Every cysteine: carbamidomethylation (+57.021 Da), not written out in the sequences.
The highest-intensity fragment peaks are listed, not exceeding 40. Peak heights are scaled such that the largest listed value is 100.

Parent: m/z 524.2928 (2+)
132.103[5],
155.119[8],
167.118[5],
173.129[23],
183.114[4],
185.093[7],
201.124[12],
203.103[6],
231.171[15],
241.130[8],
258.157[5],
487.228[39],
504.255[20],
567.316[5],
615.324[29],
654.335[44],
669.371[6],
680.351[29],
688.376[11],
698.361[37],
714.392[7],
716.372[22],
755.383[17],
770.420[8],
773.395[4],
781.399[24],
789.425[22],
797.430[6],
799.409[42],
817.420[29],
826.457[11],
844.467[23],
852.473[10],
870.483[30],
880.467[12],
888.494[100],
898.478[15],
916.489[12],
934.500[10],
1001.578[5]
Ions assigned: 132.103 y1 +L; 231.171 y2 +V; 258.157 b2 +TR; 487.228 b4 +ND; 615.324 b5 +K; 716.372 b6 +T; 817.420 b7 +T; 916.489 b8 +V; 241.130 b2-NH3; 698.361 b6-H2O; 799.409 b7-H2O; 898.478 b8-H2O; 688.376 a6; 789.425 a7; 888.494 a8
Candidates:
- TRNDKTTVL (confidence 0.99)
Mods: none
Chemical formula: C43H78N14O16
Calculated monoisotopic mass: 1046.5720 Da
Explained intensity: 54%
Bonds covered: 6 of 8
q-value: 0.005
Source protein: Small ribosomal subunit protein RACK1 (rack-1, Q21215)
Protein positions: 26-34
Observed mass: 1046.571 Da

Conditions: Sample from Caenorhabditis elegans. Sample conditions: strain: syp-4::ha(ie29); gfp::cosa-1(meIs8); genotype: HA-tagged SYP-4, GFP-tagged COSA-1; material: meiotic nuclei from germline; time: young adult (48 hours after L1); medium: peptone-enriched nematode growth medium with E. coli OP50; treatment: bait: anti-HA antibody (SYP-4::HA); extract: anti-HA immunoprecipitation, in-gel digestion. Digestion of the proteins employed chymotrypsin.